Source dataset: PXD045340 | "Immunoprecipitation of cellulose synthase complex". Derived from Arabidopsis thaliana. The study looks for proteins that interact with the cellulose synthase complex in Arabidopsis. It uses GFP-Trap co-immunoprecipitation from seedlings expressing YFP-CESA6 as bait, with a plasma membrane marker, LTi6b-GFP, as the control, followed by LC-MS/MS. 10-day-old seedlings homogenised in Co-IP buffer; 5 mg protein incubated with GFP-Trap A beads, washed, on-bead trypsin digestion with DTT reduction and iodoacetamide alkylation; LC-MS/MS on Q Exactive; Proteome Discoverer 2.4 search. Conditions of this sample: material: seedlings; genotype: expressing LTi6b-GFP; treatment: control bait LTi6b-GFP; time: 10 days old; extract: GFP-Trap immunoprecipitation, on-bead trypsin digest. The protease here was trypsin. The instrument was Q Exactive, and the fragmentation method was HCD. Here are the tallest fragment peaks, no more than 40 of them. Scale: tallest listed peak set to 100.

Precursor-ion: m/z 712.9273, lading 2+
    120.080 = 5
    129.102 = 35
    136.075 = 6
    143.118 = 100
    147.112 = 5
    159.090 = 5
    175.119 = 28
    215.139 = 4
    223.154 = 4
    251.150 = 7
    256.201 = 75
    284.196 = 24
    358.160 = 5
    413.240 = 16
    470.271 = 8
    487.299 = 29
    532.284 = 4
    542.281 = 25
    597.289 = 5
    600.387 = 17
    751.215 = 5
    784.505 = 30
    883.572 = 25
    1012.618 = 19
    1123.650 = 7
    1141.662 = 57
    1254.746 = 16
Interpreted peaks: 175.12 -> y1 +R, 487.30 -> y4 +PSK, 600.39 -> y5 +I, 784.51 -> y7 +AI, 883.57 -> y8 +V, 1012.62 -> y9 +E, 1141.66 -> y10 +E, 1254.75 -> y11 +L, 284.20 -> b2 +[Carbamidomethyl]-IL, 413.24 -> b3 +E, 542.28 -> b4 +E, 470.27 -> y4-NH3, 1123.65 -> y10-H2O, 143.12 -> a1, 256.20 -> a2, 358.16 -> int. EEV
Shortlist:
- [Carbamidomethyl]-ILEEVAIIPSKR [0.80]
- another sequence or form [0.20]
Measured neutral mass: 1423.840 Da